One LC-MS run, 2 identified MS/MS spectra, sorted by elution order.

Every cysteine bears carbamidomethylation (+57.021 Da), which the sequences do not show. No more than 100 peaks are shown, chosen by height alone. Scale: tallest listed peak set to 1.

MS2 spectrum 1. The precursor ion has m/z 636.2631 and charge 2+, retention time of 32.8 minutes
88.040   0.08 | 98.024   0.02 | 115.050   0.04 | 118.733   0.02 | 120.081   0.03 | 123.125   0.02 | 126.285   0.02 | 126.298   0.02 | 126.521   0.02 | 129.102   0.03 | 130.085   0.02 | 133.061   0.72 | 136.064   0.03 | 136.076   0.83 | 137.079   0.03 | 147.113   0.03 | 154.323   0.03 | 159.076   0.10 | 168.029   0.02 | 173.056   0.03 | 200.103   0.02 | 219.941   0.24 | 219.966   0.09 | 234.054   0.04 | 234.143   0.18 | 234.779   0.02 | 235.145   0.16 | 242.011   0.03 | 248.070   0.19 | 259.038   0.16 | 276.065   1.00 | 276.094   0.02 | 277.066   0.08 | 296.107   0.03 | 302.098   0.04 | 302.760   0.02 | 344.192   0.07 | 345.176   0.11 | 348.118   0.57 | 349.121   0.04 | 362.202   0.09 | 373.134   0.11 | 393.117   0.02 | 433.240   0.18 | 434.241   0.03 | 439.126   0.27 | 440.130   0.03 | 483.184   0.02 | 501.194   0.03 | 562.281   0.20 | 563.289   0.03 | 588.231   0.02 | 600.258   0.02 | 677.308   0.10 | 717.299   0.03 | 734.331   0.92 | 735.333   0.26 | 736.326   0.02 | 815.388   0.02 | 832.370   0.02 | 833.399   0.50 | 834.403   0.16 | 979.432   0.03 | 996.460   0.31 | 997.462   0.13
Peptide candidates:
1) DCYVGDEAQSK (confident)
Error: -1.5 ppm
Source protein: Actin, larval muscle (Act79B, P02574)
Organism: Drosophila melanogaster
Identified fragments:
| m/z | ion |
|---|---|
| 88.040 | a1 |
| 129.102 | y1-H2O |
| 130.085 | y1-NH3 |
| 136.076 | immonium Y |
| 137.079 | immonium Y iso1 |
| 147.113 | y1 |
| 173.056 | int GD |
| 200.103 | int AQ |
| 234.143 | y2 |
| 248.070 | a2 |
| 276.065 | b2 |
| 277.066 | b2 iso1 |
| 302.098 | int GDE |
| 344.192 | y3-H2O |
| 345.176 | y3-NH3 |
| 362.202 | y3 |
| 373.134 | int GDEA |
| 433.240 | y4 |
| 434.241 | y4 iso1 |
| 439.126 | b3 |
| 440.130 | b3 iso1 |
| 562.281 | y5 |
| 563.289 | y5 iso1 |
| 677.308 | y6 |
| 717.299 | y7-NH3 |
| 734.331 | y7 |
| 735.333 | y7 iso1 |
| 815.388 | y8-H2O |
| 833.399 | y8 |
| 834.403 | y8 iso1 |
| 979.432 | y9-NH3 |
| 996.460 | y9 |
| 997.462 | y9 iso1 |

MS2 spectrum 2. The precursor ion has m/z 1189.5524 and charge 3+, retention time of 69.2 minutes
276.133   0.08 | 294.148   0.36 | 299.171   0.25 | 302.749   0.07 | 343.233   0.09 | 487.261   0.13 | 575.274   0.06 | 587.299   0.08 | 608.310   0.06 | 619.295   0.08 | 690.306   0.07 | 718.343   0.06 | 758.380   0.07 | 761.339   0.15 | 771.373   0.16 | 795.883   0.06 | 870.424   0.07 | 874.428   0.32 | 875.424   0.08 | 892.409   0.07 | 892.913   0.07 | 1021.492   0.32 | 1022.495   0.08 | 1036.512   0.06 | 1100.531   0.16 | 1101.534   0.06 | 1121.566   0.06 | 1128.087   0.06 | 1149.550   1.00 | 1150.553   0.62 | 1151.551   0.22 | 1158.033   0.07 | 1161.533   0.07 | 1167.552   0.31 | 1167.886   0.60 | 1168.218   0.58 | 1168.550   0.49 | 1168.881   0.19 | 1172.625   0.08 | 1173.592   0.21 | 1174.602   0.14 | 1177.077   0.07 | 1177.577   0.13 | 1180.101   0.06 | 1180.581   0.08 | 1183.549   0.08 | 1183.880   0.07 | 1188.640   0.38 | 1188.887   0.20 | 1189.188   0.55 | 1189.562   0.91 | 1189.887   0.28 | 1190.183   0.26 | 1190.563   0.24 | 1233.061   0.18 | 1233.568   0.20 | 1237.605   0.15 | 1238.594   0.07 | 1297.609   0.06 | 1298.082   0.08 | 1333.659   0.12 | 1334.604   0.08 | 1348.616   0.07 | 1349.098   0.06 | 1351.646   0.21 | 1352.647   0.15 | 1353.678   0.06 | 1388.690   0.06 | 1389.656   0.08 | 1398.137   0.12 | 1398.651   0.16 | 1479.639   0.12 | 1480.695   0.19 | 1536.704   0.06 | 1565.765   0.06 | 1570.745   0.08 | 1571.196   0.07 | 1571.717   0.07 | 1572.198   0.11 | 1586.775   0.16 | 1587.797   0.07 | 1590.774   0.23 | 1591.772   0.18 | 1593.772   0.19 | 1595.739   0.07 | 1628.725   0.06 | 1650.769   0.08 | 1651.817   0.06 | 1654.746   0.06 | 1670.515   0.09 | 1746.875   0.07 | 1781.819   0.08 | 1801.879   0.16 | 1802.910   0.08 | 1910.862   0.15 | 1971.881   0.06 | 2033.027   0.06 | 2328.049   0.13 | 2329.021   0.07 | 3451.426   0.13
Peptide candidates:
1) FRCPEALFQPSFLGM(ox)EACGIHETTYNSIM(ox)K (confident)
Error: +6.0 ppm
Source protein: Actin-5C (Act5C, P10987)
Organism: Drosophila melanogaster
Identified fragments:
| m/z | ion |
|---|---|
| 294.148 | y2 |
| 343.233 | y3-CH4SO |
| 575.274 | b9++ |
| 608.310 | y5 |
| 690.306 | b5 |
| 761.339 | b6 |
| 771.373 | y6 |
| 874.428 | b7 |
| 875.424 | b7 iso1 |
| 1021.492 | b8 |
| 1022.495 | b8 iso1 |
| 1149.550 | b9 |
| 1150.553 | b9 iso1 |
| 1151.551 | b9 iso2 |
| 1168.218 | precursor-CH4SO+++ |
| 1168.550 | precursor-CH4SO+++ iso1 |
| 1168.881 | precursor-CH4SO+++ iso2 |
| 1183.549 | precursor-H2O+++ |
| 1183.880 | precursor-H2O+++ iso1 |
| 1233.061 | b21++ |
| 1233.568 | b21++ iso1 |
| 1297.609 | b22++ |
| 1333.659 | b11 |
| 1480.695 | b12 |
| 1571.717 | b27-H2O++ |
| 1572.198 | b27-NH3++ |
| 1593.772 | b13 |
| 1628.725 | b28-NH3++ |
| 2328.049 | b20 |

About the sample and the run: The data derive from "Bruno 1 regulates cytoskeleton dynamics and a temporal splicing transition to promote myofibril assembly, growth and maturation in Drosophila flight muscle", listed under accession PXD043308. Organism: Drosophila melanogaster. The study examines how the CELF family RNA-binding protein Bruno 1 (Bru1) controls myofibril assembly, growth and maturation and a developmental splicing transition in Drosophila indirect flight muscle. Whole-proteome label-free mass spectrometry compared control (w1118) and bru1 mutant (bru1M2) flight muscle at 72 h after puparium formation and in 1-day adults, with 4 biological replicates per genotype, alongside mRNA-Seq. Recorded for this sample: material: flight muscle. Peptides were produced with trypsin as the protease. Instrument used: Q Exactive HF. Fragmentation used: HCD.